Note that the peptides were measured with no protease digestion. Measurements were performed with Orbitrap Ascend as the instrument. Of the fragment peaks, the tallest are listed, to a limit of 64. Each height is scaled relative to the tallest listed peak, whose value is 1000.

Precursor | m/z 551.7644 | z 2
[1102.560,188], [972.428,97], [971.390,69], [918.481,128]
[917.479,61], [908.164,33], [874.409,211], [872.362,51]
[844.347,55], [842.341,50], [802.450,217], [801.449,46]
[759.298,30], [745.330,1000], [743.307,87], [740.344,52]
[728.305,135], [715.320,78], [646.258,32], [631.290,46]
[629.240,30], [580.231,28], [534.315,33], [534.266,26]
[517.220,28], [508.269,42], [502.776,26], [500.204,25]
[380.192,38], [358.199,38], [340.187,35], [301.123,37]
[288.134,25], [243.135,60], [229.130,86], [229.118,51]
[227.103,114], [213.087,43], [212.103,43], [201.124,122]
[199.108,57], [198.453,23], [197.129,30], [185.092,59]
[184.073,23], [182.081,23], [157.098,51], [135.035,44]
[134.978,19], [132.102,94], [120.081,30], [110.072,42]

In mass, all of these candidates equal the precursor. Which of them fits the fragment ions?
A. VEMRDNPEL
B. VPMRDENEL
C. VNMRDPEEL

A
The b and y ion matches total 6 for A, 2 for B and 1 for C.

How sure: 0.98
Peak annotations: 132.102 (y1); 199.108 (int(PE-CO)); 201.124 (a2); 212.103 (int(NP)); 227.103 (int(PE)); 229.118 (b2); 243.135 (y2-H2O); 340.187 (y3-H2O); 358.199 (y3); 517.220 (int(MRDN)); 631.290 (b5); 728.305 (b6-NH3); 745.330 (b6); 874.409 (y7)